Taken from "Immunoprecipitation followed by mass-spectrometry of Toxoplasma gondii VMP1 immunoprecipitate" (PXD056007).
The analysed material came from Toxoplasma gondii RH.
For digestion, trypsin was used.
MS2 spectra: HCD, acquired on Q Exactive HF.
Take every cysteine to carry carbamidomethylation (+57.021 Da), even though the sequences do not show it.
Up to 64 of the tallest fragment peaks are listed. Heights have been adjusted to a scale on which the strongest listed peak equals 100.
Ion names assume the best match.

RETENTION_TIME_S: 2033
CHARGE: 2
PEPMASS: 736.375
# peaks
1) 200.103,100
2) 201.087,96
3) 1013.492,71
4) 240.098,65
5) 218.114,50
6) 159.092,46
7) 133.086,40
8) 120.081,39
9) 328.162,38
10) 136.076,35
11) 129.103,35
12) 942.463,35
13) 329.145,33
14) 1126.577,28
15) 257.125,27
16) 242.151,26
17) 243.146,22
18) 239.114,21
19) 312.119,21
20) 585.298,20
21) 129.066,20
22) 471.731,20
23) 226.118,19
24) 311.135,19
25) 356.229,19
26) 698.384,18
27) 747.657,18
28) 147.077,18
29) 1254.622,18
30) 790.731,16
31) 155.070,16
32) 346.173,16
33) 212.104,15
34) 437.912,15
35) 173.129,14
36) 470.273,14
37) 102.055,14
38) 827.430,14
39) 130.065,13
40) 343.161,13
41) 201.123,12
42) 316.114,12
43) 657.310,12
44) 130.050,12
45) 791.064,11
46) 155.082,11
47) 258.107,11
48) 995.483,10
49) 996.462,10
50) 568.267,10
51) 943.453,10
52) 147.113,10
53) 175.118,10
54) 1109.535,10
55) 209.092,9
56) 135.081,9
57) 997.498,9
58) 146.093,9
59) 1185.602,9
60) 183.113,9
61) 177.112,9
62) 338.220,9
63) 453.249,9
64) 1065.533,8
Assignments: 102.055 -> immonium E; 200.103 -> y2-H2O; 201.087 -> y2-NH3; 218.114 -> y2; 226.118 -> b2-NH3; 243.146 -> b2; 316.114 -> internal EDA; 328.162 -> y3-H2O; 329.145 -> y3-NH3; 338.220 -> b3-H2O; 343.161 -> internal LND; 346.173 -> y3; 356.229 -> b3; 453.249 -> b4-NH3; 470.273 -> b4; 471.731 -> b8++; 585.298 -> b5; 698.384 -> b6; 827.430 -> b7; 942.463 -> b8; 995.483 -> b9-H2O; 996.462 -> b9-NH3; 1013.492 -> b9; 1126.577 -> b10
Rank 1: NKLNDLEDALQQA
Conf.: very high, 99%
Runners-up: none
Mods: none; Elemental formula: C61H102N18O24; Calculated monoisotopic mass: 1470.7314 Da; Intensity explained: 49%; Backbone bonds with an ion: 10 of 12; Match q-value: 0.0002; From protein: Keratin, type II cytoskeletal 1 (KRT1, P04264); Residues: 442-454; Organism: Homo sapiens; Stretches of unproven order: N1-K2, Q12-A13